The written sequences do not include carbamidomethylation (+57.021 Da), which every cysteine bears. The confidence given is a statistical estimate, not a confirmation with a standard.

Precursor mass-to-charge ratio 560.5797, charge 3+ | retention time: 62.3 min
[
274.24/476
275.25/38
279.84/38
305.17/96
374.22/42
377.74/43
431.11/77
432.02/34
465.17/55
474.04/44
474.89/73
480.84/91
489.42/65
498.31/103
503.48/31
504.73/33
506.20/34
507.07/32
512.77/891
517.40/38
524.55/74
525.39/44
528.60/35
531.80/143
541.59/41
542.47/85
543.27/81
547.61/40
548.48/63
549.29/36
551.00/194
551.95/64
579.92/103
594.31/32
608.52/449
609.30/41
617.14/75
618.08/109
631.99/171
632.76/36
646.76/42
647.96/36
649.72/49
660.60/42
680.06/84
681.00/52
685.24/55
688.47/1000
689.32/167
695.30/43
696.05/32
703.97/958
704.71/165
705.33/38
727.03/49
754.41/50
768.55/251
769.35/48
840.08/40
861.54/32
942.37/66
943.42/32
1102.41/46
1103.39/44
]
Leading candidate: SGCCGYQIHDLDVR
Certainty: 99%
Close rivals: none found
PTMs: only the fixed ones | Mass error: -1.1 ppm | Explained intensity: 60% | Bond coverage: 8 of 13 | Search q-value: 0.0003 | Protein match: Fucolectin tachylectin-4 pentraxin-1 domain-containing protein (A0A8W8M4V2) | Protein positions: 85-98 | Protein's organism: Magallana gigas | Observed mass: 1678.717 Da | Order not fixed by the main ion series: Q7-I8, H9-D12, V13-R14
Ions assigned:
274.24: y2
305.17: b3
465.17: b4
498.31: y8++
512.77: y12+++
531.80: y13+++
579.92: y9++
608.52: y10++
685.24: b6
688.47: y11++
703.97: b12++
754.41: y6
768.55: y12++

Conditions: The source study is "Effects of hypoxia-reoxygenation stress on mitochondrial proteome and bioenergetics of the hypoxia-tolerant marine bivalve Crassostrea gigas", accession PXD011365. This sample is of Magallana gigas origin. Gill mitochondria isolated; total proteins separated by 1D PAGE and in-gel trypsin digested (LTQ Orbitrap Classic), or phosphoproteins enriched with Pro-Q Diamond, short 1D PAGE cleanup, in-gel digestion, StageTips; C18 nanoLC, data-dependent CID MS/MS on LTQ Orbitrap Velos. Sample details: material: gill mitochondria; extract: phosphoprotein-enriched mitochondrial proteins. Digestion of the proteins employed trypsin. The spectra were recorded with CID fragmentation. Fragment masses are of low resolution, good to about 0.5 m/z.